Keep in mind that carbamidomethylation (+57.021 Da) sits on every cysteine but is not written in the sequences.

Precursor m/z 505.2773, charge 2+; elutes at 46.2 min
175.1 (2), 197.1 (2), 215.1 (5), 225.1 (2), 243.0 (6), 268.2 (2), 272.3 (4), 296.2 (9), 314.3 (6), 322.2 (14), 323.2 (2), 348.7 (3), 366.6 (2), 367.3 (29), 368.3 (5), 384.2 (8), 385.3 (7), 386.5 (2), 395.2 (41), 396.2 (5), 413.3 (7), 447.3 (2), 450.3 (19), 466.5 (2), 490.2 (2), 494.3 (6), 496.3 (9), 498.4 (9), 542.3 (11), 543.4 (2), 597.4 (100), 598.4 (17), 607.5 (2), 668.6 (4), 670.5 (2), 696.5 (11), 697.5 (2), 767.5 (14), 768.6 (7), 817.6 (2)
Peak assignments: 175.1 is y1; 215.1 is a2; 225.1 is b2-H2O; 296.2 is b3-H2O; 314.3 is b3; 322.2 is y2; 348.7 is y5(2+); 384.2 is y6(2+); 395.2 is b4-H2O; 396.2 is b4-H2O iso1; 413.3 is b4; 450.3 is y3; 496.3 is p-H2O(2+); 542.3 is b5-H2O; 597.4 is y4; 598.4 is y4 iso1; 670.5 is b6-H2O; 696.5 is y5; 697.5 is y5 iso1; 767.5 is y6; 768.6 is y6 iso1
Potential peptides:
1. ELAVFQFR (prob. 99%)
Elemental formula: C48H72N12O12
Theoretical neutral mass: 1008.5393 Da
Explained intensity: 76%
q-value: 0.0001
Organism: Trypanosoma brucei

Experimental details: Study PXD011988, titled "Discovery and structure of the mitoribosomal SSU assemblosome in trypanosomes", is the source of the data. Origin (species): Trypanosoma brucei brucei TREU927. Sample details: strain: TREU927; material: affinity-purified mitoribosomal small subunit assembly intermediate. The proteins had been digested by trypsin. The mass spectrometer used for acquisition was LTQ Orbitrap Elite. Expect fragment mass errors of up to 0.5 m/z.